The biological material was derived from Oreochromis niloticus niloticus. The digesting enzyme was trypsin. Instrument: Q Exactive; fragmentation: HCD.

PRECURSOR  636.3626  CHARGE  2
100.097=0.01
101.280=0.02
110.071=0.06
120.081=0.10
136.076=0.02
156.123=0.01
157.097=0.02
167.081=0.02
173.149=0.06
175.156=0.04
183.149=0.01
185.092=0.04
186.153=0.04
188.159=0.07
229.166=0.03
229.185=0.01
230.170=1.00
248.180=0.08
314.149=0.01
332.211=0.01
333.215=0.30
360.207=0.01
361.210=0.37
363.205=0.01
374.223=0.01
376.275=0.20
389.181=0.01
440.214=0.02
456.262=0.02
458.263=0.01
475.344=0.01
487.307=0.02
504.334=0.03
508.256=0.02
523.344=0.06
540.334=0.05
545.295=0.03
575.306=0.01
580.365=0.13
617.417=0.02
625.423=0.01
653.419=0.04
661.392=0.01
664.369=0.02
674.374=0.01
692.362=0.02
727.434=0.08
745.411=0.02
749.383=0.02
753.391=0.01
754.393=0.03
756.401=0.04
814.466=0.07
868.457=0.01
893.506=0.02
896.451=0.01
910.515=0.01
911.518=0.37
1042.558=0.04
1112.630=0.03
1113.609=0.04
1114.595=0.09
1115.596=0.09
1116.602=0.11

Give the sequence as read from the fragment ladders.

The precursor appears at m/z 636.3626 with charge 2+; its neutral mass is 1270.711 Da.

y ladder, read from the C-terminal end, beginning with water plus a proton (19.018):
y1 376.275: +357.257 = K(+229.16)
y2 523.344: +147.069 = F
y3 580.365: +57.021 = G
y4 727.434: +147.069 = F
y5 814.466: +87.032 = S
y6 911.518: +97.052 = P
Gap from the last y ion to MH+: 360.20 = M with the terminal +229.16

For the b series, read from the N-terminus and start from a proton (1.007):
b1 361.210: +360.203 = M with the terminal +229.16
b2 458.263: +97.053 = P
b3 545.295: +87.032 = S
b4 692.362: +147.067 = F
b5 749.383: +57.021 = G
b6 896.451: +147.068 = F
Last b ion to MH+ minus water: 357.26 = K(+229.16)

The peptide comes out as [TMT6plex]-MPSFGFK[TMT6plex], calculated mass 1270.715 Da.

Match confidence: very strong
Labelled peaks: 376.28 -> y1 | 523.34 -> y2 | 580.37 -> y3 | 727.43 -> y4 | 814.47 -> y5 | 911.52 -> y6 | 456.26 -> y6^2 | 361.21 -> b1 | 458.26 -> b2 | 545.30 -> b3 | 692.36 -> b4 | 749.38 -> b5 | 896.45 -> b6 | 893.51 -> y6-18 | 333.22 -> a1 | 664.37 -> a4 | 868.46 -> a6 | 157.10 -> int. PS-28 | 167.08 -> int. PS-18 | 185.09 -> int. PS | 389.18 -> int. PSFG | 120.08 -> F immonium | 230.17 -> cleaved tag